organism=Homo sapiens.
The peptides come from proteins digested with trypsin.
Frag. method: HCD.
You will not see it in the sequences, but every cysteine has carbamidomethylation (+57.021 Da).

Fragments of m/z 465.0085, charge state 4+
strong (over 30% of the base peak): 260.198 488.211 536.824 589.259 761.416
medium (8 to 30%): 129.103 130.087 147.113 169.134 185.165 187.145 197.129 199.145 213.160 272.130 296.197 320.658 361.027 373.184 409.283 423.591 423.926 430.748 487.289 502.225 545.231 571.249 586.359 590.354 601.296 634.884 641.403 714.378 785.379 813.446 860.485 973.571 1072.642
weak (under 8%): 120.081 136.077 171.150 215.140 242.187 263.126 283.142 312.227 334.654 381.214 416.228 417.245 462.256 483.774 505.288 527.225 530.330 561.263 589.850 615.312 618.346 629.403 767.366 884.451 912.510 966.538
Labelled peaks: 129.103 y1-H2O; 130.087 y1-NH3; 147.113 y1; 169.134 internal-PV-CO; 171.150 internal-VV-CO; 185.165 internal-VL-CO; 197.129 internal-PV; 199.145 internal-VV; 213.160 internal-VL; 242.187 y2-H2O; 260.198 y2; 296.197 internal-PVV; 312.227 internal-VVL; 334.654 b6-H2O++; 373.184 b3; 381.214 y7++; 409.283 internal-PVVL; 423.591 y12+++; 423.926 y12+++ isotope; 430.748 y8++; 462.256 y4; 487.289 y9++; 488.211 b4; 536.824 y10++; 561.263 a5; 571.249 b5-H2O; 586.359 y11++; 589.259 b5; 590.354 y5; 634.884 y12++; 761.416 y7; 767.366 b7-H2O; 785.379 b7; 860.485 y8; 884.451 b8; 973.571 y9; 1072.642 y10
Match: RTDDTPVVLVGNKSDLK
ID confidence: firm, 99%
Close rivals: none found
PTMs: none
Calculated monoisotopic mass: 1856.0003 Da
Error: +2.4 ppm
Explained intensity: 76%
Protein match: GTP-binding protein Rit1 (RIT1, Q92963)
Protein positions: 123-139
Observed mass: 1856.005 Da
Order not fixed by the main ion series: R1-D3, G11-N12, S14-D15